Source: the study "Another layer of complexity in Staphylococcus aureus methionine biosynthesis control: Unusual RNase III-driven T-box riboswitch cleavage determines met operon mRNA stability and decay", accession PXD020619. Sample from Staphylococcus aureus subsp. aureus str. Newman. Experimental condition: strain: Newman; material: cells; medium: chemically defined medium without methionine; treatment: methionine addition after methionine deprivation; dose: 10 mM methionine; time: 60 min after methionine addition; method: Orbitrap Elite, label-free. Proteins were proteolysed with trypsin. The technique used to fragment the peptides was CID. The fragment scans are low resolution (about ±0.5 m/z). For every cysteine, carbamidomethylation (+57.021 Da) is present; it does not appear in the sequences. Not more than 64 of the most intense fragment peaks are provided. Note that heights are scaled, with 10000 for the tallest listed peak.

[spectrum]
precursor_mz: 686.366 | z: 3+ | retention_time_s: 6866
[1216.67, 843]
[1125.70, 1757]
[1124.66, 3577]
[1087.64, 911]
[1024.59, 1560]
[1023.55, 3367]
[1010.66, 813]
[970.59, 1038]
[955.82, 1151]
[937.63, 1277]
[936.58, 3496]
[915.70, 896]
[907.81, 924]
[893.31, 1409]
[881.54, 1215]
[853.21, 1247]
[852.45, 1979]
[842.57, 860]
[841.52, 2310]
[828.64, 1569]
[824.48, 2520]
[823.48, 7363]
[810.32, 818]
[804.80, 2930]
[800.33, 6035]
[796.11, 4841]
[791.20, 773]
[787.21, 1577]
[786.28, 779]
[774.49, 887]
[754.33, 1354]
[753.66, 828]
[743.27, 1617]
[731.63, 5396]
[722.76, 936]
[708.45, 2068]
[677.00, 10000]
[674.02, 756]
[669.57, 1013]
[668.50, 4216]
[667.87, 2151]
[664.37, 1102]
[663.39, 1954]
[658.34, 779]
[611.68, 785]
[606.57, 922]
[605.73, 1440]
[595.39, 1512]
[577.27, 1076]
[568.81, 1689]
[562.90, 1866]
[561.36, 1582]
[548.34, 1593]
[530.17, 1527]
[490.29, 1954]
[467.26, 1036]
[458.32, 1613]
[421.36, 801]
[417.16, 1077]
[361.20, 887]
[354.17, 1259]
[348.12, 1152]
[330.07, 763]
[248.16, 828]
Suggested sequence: [Gln->pyro-Glu]-QLELESYKIEFVHPLTK
Confidence: 90%
Other possibilities: none found
Modifications: cyclisation to pyroglutamate on the N-terminus
Matched intensity: 38%
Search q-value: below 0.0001
Protein: RNA pseudouridylate synthase (NWMN_1742, A0A0H3K905)
Neutral mass: 2056.076 Da
Ions assigned:
823.48 → y7-H2O+
800.33 → b13++
731.63 → y12++
796.11 → y13++
824.48 → y7-H2O+ isotope
841.52 → y7+
852.45 → y14++
568.81 → y14+++
458.32 → y4+
595.39 → y5+
354.17 → b3+
577.27 → y5-H2O+
970.59 → y8+
467.26 → b4+
1087.64 → b9+
361.20 → y3+
842.57 → y7+ isotope
1216.67 → b10+
248.16 → y2+
421.36 → y7++
611.68 → y15+++